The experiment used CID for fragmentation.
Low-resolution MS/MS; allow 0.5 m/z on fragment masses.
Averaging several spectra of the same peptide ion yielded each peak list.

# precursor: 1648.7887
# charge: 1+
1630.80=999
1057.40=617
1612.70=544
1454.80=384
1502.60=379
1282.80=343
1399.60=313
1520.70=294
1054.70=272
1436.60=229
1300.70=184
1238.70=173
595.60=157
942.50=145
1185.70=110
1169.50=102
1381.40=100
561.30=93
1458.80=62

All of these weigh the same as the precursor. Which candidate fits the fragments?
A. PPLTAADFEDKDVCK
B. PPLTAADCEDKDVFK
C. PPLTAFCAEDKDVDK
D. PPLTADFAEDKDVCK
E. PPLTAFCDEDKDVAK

D. Matches (b and y ions) = 8 for A, 3 for B, 3 for C, 10 for D and 3 for E.

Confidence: 99%
Marked peaks:
1054.70,y9
1169.50,y10
1454.80,y13
595.60,b6
942.50,b9
1057.40,b10
1185.70,b11
1300.70,b12
1399.60,b13
1502.60,b14
1436.60,y13-H2O
1282.80,b12-H2O
1630.80,p-H2O